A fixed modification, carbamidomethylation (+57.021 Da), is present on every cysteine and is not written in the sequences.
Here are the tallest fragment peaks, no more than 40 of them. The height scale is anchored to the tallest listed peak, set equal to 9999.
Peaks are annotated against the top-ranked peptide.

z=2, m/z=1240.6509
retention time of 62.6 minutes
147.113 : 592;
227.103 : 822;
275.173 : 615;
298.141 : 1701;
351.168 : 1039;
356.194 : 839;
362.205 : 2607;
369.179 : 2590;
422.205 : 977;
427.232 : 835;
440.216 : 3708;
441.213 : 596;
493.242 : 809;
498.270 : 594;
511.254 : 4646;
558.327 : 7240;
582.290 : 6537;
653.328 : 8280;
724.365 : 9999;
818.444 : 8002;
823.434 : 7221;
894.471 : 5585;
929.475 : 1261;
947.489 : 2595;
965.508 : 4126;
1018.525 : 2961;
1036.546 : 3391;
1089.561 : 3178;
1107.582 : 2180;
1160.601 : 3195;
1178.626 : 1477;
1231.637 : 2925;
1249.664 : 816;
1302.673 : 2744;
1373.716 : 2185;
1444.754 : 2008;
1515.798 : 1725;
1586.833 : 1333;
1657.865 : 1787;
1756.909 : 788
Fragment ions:
147.113 → y1
275.173 → y3
362.205 → y4
558.327 → y6
818.444 → y8
947.489 → y9
1018.525 → y10
1089.561 → y11
1160.601 → y12
1231.637 → y13
1302.673 → y14
1373.716 → y15
1444.754 → y16
1515.798 → y17
1586.833 → y18
1657.865 → y19
227.103 → b2
298.141 → b3
369.179 → b4
440.216 → b5
511.254 → b6
582.290 → b7
653.328 → b8
724.365 → b9
823.434 → b10
894.471 → b11
965.508 → b12
1036.546 → b13
1107.582 → b14
1178.626 → b15
1249.664 → b16
929.475 → y9-18
351.168 → b4-18
422.205 → b5-18
493.242 → b6-18
Assignment: (+26.02)-EAAAAAAAAVAAAAAAAAAAEPYPVSGAK [probable]
Share of listed intensity explained: 97% | Bond coverage: 24 of 28 | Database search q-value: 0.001 | Neutral mass: 2479.287 Da

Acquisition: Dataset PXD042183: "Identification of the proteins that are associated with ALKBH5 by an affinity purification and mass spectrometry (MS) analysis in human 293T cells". The analysed material came from Homo sapiens. Recorded for this sample: strain: HEK293T; material: nuclear extract; genotype: overexpression of HA-tagged ALKBH5; treatment: anti-HA affinity purification (bait HA-ALKBH5); medium: DMEM with 10% fetal bovine serum; extract: anti-HA immunoprecipitate, in-gel. Peptides were generated by digestion with trypsin. Measured on Q Exactive (HCD).